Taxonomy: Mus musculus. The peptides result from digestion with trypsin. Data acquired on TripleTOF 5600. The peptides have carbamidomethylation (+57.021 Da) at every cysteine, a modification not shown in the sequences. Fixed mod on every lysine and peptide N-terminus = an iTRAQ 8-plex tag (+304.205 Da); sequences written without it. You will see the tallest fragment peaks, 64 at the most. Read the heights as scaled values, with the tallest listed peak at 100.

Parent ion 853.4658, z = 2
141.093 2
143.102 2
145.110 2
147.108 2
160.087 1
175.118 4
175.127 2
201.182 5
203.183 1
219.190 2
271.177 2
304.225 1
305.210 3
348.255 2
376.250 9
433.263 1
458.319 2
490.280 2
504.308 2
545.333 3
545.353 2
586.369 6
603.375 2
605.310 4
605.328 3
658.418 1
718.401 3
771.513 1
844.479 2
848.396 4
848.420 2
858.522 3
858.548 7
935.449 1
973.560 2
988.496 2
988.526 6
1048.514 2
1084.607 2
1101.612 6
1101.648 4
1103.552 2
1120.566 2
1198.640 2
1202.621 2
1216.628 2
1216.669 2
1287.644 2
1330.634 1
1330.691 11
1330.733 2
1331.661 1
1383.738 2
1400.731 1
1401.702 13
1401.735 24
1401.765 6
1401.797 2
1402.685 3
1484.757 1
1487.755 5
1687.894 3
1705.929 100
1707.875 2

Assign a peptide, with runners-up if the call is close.
1. ANDQDSLISGILR, very strong

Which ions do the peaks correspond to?
175.12 y1 | 271.18 y2-17 | 305.21 whole tag | 348.26 a1 | 376.25 b1 | 545.33 y5 | 605.33 b3 | 658.42 y6 | 771.51 y7 | 844.48 p-18(2+) | 848.40 b5 | 858.55 y8 | 935.45 b6 | 973.56 y9 | 1048.51 b7 | 1084.61 y10-17 | 1101.61 y10 | 1198.64 y11-18 | 1216.67 y11 | 1287.64 b10-18 | 1330.69 y12 | 1400.73 b11-18 | 1401.70 b11-17 | 1705.93 p

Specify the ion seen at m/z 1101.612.
Ion: y10. m/z: 1101.612. Corresponds to the last 10 residues (QDSLISGILR), charge 1+.